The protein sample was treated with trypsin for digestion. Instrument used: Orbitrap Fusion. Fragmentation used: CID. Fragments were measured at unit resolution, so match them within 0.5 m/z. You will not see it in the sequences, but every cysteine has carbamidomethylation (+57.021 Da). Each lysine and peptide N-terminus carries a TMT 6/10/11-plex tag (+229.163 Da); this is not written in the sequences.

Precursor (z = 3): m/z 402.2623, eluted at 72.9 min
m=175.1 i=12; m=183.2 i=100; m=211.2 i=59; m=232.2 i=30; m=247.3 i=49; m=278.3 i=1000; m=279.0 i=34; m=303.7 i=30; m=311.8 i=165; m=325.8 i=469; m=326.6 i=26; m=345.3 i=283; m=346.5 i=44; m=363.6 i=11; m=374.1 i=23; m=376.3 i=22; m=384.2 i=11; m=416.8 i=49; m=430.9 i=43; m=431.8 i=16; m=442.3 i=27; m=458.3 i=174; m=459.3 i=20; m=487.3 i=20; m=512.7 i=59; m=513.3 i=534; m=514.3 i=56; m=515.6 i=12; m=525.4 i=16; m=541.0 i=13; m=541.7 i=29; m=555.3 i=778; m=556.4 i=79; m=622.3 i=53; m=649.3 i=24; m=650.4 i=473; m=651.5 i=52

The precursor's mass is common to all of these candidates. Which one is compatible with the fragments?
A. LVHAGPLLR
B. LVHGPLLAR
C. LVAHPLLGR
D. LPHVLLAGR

Candidate C. Matched fragment ions of the b and y series: 9 for A, 4 for B, 15 for C and 5 for D.

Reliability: 0.99
Peak annotations: y1 175.1 | y2 232.2 | y5^2 278.3 | b4^2 325.8 | y3 345.3 | b6^2 430.9 | b2 442.3 | y4 458.3 | y4 13C 459.3 | b3 513.3 | b3 13C 514.3 | y5 555.3 | y5 13C 556.4 | b4 650.4 | b4 13C 651.5